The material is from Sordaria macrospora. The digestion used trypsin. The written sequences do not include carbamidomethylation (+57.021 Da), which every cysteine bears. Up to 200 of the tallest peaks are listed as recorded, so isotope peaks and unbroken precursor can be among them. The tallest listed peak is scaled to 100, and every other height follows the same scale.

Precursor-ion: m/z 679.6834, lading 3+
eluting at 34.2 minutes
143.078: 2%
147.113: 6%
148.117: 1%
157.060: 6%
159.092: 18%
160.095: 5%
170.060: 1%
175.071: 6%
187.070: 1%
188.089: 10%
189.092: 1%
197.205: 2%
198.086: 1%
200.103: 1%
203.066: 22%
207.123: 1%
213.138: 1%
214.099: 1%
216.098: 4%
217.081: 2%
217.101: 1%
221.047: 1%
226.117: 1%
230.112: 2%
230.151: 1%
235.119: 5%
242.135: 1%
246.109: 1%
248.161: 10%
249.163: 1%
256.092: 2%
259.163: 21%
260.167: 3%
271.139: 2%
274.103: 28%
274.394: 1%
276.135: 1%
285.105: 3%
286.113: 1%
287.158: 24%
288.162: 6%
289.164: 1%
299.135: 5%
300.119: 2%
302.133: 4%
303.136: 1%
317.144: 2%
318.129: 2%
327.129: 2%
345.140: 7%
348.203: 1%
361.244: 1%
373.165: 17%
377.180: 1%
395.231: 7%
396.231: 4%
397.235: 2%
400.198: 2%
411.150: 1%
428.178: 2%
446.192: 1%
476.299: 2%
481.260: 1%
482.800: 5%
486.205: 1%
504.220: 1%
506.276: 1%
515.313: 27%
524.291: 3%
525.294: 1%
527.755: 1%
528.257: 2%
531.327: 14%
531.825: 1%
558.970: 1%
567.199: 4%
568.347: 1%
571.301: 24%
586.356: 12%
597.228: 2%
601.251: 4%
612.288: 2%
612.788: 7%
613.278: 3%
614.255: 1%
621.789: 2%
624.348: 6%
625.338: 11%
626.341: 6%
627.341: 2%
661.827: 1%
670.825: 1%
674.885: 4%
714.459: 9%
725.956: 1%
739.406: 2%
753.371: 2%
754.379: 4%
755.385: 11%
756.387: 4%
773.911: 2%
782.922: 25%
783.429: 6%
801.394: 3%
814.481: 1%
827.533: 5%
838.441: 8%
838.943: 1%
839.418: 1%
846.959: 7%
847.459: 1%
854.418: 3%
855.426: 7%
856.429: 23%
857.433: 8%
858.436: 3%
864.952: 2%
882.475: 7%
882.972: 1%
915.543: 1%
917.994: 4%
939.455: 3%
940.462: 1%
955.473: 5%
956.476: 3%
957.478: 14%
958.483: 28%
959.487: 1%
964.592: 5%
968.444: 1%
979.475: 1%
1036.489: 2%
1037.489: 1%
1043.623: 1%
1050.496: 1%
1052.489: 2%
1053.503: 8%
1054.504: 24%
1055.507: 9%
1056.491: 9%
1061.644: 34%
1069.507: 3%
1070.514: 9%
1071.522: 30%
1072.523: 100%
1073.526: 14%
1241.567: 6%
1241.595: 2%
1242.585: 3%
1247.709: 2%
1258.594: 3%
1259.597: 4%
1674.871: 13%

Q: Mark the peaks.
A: 147.113 = y1 +K | 248.161 = y2 +T | 361.244 = y3 +I | 586.356 = y5 +PQ | 827.533 = y7 +IK | 964.592 = y8 +H | 482.800 = y8(2+) | 1061.644 = y9 +P | 531.327 = y9(2+) | 674.885 = y11(2+) +TW | 739.406 = y12(2+) +E | 782.922 = y13(2+) +S | 846.959 = y14(2+) +Q | 882.475 = y15(2+) +A | 917.994 = y16(2+) +A | 203.066 = b2 +SD | 274.103 = b3 +A | 345.140 = b4 +A | 230.151 = y2-H2O | 568.347 = y5-H2O | 838.441 = y14-NH3(2+) | 256.092 = b3-H2O | 327.129 = b4-H2O | 175.071 = a2 | 246.109 = a3 | 317.144 = a4 | 271.139 = internal AAQ | 300.119 = internal SET-H2O | 318.129 = internal SET | 348.203 = internal PHI | 476.299 = internal PHIK | 159.092 = immonium W | 148.117 = y1+i | 160.095 = immonium W+i | 249.163 = y2+i | 531.825 = y9(2+)+i | 783.429 = y13(2+)+i | 838.943 = y14-NH3(2+)+i | 847.459 = y14(2+)+i | 882.972 = y15(2+)+i

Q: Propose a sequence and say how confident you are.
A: SDAAQSETWPHIKPQITK - 0.99

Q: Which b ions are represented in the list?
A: b2, b3 and b4.

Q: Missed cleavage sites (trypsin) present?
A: Count: 0.

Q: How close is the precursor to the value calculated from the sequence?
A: -2.1 ppm, based on a calculated m/z of 679.6848.

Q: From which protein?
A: Ketol-acid reductoisomerase, mitochondrial (SMACR_03111, A0A8S8ZUD5), residues 151 to 168.